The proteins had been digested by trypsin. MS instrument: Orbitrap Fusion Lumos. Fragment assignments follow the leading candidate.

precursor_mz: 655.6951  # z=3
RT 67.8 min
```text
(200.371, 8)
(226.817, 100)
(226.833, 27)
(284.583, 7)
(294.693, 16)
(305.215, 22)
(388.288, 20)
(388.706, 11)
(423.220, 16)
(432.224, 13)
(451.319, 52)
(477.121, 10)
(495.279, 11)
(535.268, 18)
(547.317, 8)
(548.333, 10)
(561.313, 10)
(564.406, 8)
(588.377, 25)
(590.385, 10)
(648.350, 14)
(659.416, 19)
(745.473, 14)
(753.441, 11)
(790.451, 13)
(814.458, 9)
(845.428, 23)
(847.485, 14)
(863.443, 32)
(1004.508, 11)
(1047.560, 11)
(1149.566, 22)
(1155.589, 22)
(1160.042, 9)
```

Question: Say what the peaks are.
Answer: 451.319 = y1 +K(tmtpro) | 588.377 = y2 +H | 294.693 = y2 2+ | 659.416 = y3 +A | 790.451 = y4 +M | 495.279 = y6 2+ +AQ | 535.268 = b2 +(tmtpro)-N(deam)D | 648.350 = b3 +L | 863.443 = b5 +QS | 1047.560 = b7 +IA | 845.428 = b5-H2O | 305.215 = whole tag

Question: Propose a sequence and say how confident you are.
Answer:
1. (tmtpro)-N(deam)DLQSIAQMAHK(tmtpro), probability 0.98

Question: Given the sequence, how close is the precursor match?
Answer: Calculated m/z 655.6955 implies an error of -0.6 ppm.

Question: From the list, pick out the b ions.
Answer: b2, b3, b5 and b7.

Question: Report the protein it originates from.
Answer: HPt domain-containing protein (Bd0301, Q6MR00), residues 39 to 50.

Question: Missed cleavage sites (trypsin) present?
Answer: The peptide contains none.